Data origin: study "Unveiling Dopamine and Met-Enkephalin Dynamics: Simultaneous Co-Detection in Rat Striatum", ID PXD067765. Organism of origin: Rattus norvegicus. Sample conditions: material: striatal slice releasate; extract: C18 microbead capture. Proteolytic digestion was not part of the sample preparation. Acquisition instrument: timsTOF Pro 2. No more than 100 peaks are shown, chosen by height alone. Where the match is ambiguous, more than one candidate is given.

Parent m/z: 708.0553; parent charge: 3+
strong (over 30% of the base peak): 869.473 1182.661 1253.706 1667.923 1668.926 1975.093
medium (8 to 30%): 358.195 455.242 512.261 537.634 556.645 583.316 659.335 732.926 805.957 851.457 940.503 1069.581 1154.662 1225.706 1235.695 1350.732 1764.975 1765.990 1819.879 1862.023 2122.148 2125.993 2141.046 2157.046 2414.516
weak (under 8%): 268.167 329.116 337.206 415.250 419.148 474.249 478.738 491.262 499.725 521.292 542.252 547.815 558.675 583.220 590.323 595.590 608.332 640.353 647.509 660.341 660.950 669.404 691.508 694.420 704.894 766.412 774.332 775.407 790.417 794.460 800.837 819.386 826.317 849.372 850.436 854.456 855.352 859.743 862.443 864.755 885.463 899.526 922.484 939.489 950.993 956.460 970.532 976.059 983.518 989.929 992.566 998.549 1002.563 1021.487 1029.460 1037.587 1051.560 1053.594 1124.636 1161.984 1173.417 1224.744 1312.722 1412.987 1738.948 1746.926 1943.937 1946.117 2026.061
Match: SKKPLDDTLALAPLFGPPLE (almost certain)
Mods: none; Chemical formula: C99H160N22O29; Explained intensity: 66%; Bonds covered: 12 of 19; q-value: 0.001; Protein match: SH3-containing GRB2-like protein 3-interacting protein 1 (Sgip1, P0DJJ3); Position in protein: 187-206; Organism: Rattus norvegicus; Measured neutral mass: 2121.144 Da
Peak annotations: 358.195: y3, 455.242: y4, 512.261: y5, 659.335: y6, 869.473: y8, 940.503: y9, 1053.594: y10, 1124.636: y11, 885.463: b8, 998.549: b9, 1069.581: b10, 1182.661: b11, 1253.706: b12, 1350.732: b13, 805.957: b15++, 1667.923: b16, 1764.975: b17, 1862.023: b18, 1975.093: b19, 851.457: y8-H2O, 922.484: y9-H2O, 766.412: b7-H2O, 491.262: b9-NH3++, 1051.560: b10-H2O, 583.316: b11-NH3++, 1235.695: b12-H2O, 1154.662: a11, 1225.706: a12, 2122.148: parent, 660.341: y6 isotope, 1668.926: b16 isotope, 1765.990: b17 isotope